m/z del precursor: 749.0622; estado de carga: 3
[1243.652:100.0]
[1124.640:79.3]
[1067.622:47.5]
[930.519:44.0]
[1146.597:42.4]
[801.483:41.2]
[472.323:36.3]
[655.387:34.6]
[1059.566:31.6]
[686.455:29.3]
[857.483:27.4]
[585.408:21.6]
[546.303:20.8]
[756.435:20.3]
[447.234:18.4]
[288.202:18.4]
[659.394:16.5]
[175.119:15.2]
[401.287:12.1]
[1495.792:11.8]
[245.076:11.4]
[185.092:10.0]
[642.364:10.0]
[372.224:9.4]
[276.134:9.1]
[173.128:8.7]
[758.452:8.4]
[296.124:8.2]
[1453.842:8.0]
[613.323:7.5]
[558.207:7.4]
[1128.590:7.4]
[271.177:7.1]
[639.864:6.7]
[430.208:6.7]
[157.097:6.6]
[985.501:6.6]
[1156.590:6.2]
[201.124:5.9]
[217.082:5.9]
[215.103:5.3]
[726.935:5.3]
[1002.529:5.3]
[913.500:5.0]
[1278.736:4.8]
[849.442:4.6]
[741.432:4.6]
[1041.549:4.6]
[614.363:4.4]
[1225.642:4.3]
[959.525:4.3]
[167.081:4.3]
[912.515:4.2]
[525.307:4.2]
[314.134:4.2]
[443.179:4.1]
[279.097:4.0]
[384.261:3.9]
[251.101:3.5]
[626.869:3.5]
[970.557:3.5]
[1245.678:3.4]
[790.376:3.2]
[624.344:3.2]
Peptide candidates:
1) FQK(carb)VLVDEPSEEDTIAILR (strong)
Mods: carbamylation on K3
Matched intensity: 64%
Backbone bonds with an ion: 15 of 18
Protein: Chaperone protein ClpB (clpB, Q9HVN5)
Order not shown by the fragments: F1-Q2, L5-V6, D7-E8
Matched peaks:
ion	m/z
y11	1243.652
y8	930.519
y10	1146.597
y7	801.483
y4	472.323
y9	1059.566
y6	686.455
y5	585.408
b4	546.303
b3	447.234
y2	288.202
y1	175.119
y3	401.287
internal-DE	245.076
internal-PS	185.092
b5-NH3	642.364
b2	276.134
b6	758.452
internal-EPS-H2O	296.124
y11-H2O(2+)	613.323
internal-PSEED	558.207
y10-H2O	1128.590
y2-NH3	271.177
b3-NH3	430.208
internal-PS-CO	157.097
b8-NH3	985.501
internal-SE	217.082
internal-VD	215.103
b8	1002.529
y8-NH3	913.500
b6-NH3	741.432
y9-H2O	1041.549
y11-H2O	1225.642
internal-PS-H2O	167.081
y8-H2O	912.515
internal-EPS	314.134
internal-EPSE	443.179
y3-NH3	384.261

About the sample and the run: The sample was obtained from Pseudomonas aeruginosa BWHPSA046. The sample was digested using trypsin. Measured on Q Exactive Plus. The software merged each recognised isotope cluster into one peak at charge 1.